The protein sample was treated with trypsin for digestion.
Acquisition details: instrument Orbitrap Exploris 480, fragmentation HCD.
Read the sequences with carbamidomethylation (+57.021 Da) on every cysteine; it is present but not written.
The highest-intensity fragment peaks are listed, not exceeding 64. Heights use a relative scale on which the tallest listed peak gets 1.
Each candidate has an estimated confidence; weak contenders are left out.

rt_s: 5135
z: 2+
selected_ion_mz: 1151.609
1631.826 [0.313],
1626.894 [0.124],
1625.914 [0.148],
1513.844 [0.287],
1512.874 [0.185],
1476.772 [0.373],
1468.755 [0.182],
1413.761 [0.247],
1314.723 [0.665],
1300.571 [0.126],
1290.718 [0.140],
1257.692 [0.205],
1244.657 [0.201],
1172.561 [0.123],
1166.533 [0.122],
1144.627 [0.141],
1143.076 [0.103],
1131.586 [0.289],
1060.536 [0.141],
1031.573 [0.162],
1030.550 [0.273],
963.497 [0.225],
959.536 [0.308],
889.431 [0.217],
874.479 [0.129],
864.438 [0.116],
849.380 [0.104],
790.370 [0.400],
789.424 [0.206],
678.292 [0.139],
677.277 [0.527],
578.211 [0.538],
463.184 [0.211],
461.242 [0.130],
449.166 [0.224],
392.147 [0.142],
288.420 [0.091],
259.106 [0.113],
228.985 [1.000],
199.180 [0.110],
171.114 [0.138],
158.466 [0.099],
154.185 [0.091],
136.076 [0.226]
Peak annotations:
- 1314.723: y15
- 578.211: b5
- 677.277: b6
- 790.370: b7
- 959.536: y10
- 1030.550: y11
- 1413.761: y16
- 449.166: internal-FDAD
- 889.431: b8
- 463.184: b4
- 789.424: y8
- 1257.692: y14
- 1512.874: y17
- 1625.914: y18
- 392.147: b3
- 171.114: internal-GL
- 461.242: y4
- 259.106: b2-H2O
- 1143.076: precursor-NH3²⁺
Best candidate: (+42.01)-SFDADVIVVGGGLAGLSAGITANR, probability 0.99
PTMs: acetylation on the N-terminus
Chemical formula: C100H164N28O34
Intensity explained: 50%
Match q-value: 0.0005
Order not shown by the fragments: S1-D3, G11-L13, G15-L16, S17-I20, T21-R24